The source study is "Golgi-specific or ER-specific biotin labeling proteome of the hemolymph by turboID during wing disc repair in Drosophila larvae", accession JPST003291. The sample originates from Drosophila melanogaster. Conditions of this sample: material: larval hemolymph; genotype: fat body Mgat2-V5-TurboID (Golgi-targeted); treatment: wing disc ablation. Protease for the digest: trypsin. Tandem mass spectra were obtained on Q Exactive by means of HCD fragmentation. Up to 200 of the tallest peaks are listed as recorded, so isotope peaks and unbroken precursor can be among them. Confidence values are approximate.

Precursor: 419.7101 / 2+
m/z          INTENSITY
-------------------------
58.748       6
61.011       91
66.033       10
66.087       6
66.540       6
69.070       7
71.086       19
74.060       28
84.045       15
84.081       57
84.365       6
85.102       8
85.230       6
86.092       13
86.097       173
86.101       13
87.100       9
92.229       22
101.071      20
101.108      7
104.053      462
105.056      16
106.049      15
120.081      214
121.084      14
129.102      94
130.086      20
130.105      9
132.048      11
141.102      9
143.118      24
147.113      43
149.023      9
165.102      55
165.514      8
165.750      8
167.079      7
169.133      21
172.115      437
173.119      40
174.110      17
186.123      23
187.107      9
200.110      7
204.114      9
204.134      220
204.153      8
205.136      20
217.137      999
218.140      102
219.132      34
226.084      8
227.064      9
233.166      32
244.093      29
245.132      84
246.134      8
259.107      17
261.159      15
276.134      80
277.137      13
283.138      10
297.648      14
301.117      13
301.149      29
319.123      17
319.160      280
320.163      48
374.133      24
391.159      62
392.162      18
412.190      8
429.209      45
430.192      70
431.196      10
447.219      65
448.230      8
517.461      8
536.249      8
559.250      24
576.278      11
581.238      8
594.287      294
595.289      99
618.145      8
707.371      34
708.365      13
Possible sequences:
1. MIFQDGK, probability 0.99
Mass error: +0.2 ppm
Matched intensity: 77%
Cleavages seen: 6 of 6
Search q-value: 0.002
Stretches of unproven order: none
Assignments: a2 = 217.137, immonium M = 104.053, y5 = 594.287, y3 = 319.160, y2 = 204.134, immonium F = 120.081, immonium L/I = 86.097, a2 13C = 218.140, y5 13C = 595.289, y1-18 = 129.102, b2 = 245.132, internal FQ = 276.134, y4-17 = 430.192, y4 = 447.219, internal FQD = 391.159, immonium K-17 = 84.081, y3 13C = 320.163, y4-18 = 429.209, y1 = 147.113, y6 = 707.371, internal IF-28 = 233.166, internal QD = 244.093, y3-18 = 301.149, y2-18 = 186.123, immonium Q = 101.071, y2 13C = 205.136, y1-17 = 130.086, internal FQD 13C = 392.162, immonium M 13C = 105.056, internal IF = 261.159, immonium Q-17 = 84.045, immonium F 13C = 121.084, y5^2 = 297.648, internal FQ 13C = 277.137, y5-18 = 576.278, y4-17 13C = 431.196, y2-17 = 187.107, y1-18 13C = 130.105, immonium L/I 13C = 87.100, b2 13C = 246.134, immonium K = 101.108